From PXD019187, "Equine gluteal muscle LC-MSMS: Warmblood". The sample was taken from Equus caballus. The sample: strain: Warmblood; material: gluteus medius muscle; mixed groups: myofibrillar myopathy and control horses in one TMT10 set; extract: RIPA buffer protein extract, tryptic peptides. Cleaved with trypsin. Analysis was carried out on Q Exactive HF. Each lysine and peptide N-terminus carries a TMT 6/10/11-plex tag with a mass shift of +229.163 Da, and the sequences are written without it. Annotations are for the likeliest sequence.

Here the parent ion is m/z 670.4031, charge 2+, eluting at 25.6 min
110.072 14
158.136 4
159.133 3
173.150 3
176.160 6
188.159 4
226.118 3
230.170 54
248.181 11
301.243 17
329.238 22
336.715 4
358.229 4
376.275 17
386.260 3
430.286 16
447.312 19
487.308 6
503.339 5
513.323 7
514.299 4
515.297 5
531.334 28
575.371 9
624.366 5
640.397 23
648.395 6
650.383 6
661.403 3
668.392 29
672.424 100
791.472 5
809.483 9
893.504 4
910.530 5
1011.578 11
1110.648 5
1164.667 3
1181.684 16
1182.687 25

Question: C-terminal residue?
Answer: That is lysine (K).

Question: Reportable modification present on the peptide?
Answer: No modification to report.

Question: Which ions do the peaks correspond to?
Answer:
110.072,imm H
226.118,int(PQ)
230.170,cleaved tag
301.243,a1
329.238,b1
336.715,y4²⁺
376.275,y1
430.286,b2
447.312,y2
503.339,a3
513.323,b3-H2O
531.334,b3
575.371,y3
640.397,a4
650.383,b4-H2O
661.403,precursor-H2O²⁺
668.392,b4
672.424,y4
809.483,y5
893.504,b6
910.530,y6
1011.578,y7

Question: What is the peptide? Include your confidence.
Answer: VTTHPQAK (confidence 99%)

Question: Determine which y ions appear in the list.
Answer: y1, y2, y3, y4, y5, y6 and y7.

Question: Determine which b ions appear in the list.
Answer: b1, b2, b3, b4 and b6.

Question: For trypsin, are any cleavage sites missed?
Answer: It has none.